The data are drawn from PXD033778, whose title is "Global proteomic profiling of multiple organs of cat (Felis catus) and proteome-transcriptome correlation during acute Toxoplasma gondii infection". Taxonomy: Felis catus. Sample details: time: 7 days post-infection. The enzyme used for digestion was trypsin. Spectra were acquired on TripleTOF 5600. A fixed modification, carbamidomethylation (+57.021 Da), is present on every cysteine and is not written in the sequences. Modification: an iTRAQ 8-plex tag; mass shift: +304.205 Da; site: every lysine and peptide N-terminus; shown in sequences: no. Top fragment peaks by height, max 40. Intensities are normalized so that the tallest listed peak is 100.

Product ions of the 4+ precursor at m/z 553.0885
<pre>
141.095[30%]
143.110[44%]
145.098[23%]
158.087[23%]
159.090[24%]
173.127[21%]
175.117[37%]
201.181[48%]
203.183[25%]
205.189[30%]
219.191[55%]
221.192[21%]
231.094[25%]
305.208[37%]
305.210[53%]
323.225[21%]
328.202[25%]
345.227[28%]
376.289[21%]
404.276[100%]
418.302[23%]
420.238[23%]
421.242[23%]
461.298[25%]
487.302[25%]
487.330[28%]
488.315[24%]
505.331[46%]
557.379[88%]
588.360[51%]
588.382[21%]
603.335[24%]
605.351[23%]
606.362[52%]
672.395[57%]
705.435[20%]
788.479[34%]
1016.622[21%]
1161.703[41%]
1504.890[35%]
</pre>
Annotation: 175.117: y1 +R, 345.227: y3 +GL, 557.379: y5 +VI, 672.395: y6 +D, 1161.703: y8 +GK, 1504.890: y11 +TEI, 404.276: b1 +V, 505.331: b2 +T, 606.362: b3 +T, 705.435: b4 +V, 328.202: y3-NH3, 588.360: b3-H2O, 788.479: b5-H2O, 376.289: a1, 231.094: int. TE, 605.351: int. GKD, 305.208: whole tag
Best candidate: VTTVTEIGKDVIGLR, probability 0.99
Calculated monoisotopic mass: 2208.3303 Da
Backbone bonds with an ion: 9 of 14
From protein: Coatomer subunit alpha (COPA, A0ABI7WVH3)
Position in protein: 1212-1226
Species: Felis catus
Order not fixed by the main ion series: T5-I7, G8-K9, V11-I12, G13-L14